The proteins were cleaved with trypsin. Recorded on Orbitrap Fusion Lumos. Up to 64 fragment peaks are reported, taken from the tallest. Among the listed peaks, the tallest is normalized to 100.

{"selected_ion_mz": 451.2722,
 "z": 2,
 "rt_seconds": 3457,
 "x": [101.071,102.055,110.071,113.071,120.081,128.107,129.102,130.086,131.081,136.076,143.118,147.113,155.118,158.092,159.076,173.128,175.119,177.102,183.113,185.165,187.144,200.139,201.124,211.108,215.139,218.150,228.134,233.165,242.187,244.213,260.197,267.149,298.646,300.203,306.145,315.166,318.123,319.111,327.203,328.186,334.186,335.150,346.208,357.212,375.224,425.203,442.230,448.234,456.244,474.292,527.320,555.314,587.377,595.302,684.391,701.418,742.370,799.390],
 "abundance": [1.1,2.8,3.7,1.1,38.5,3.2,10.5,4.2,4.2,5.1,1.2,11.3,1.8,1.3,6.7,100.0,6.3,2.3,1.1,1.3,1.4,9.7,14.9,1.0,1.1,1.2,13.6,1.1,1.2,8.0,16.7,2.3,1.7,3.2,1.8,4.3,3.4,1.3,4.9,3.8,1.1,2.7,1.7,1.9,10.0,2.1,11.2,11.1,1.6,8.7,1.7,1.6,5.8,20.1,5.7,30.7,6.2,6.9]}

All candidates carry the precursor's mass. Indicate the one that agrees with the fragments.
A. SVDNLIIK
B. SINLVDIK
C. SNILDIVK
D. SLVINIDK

B, i.e. SINLVDIK. The matched b and y ions number 2 for A, 9 for B, 4 for C and 5 for D.

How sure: near certain
Fragment annotation: 129.102 (y1-H2O); 130.086 (y1-NH3); 147.113 (y1); 173.128 (a2); 183.113 (b2-H2O); 200.139 (IN-CO internal); 201.124 (b2); 228.134 (IN internal); 242.187 (y2-H2O); 260.197 (y2); 315.166 (b3); 327.203 (NLV internal); 328.186 (LVD internal); 357.212 (y3-H2O); 375.224 (y3); 442.230 (NLVD internal); 474.292 (y4); 527.320 (b5); 587.377 (y5); 684.391 (y6-NH3); 701.418 (y6)